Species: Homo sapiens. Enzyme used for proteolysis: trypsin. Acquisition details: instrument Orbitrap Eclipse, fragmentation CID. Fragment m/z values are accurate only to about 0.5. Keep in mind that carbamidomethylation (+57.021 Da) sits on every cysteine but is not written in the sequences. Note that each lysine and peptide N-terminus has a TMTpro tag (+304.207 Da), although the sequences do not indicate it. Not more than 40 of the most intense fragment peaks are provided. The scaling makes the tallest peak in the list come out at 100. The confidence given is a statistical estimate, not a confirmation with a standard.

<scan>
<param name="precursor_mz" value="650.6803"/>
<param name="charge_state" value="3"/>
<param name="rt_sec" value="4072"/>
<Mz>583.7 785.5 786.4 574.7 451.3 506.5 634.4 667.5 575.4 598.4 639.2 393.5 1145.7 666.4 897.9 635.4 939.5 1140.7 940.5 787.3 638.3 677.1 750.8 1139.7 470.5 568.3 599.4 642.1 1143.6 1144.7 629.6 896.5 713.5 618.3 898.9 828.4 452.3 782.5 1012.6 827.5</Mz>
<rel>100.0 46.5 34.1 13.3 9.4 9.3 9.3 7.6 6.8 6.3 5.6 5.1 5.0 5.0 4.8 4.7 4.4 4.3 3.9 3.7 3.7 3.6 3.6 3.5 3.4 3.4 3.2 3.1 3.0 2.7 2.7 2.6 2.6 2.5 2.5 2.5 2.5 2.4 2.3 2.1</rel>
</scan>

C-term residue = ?
Lysine, i.e. K.

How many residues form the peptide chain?
A total of 12 residues.

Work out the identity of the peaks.
mz,ion
451.3,y1+
598.4,y2+
827.5,y4+
506.5,y6++
583.7,y8++
785.5,b4+
939.5,b6+
470.5,b6++
896.5,y5-H2O+
574.7,y8-H2O++ or y8-NH3++
452.3,y1+ M+1
599.4,y2+ M+1

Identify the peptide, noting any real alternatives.
1. YGLM[Oxidation]PGPSNDFK [99%]

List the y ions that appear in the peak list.
y1, y2, y4, y6 and y8.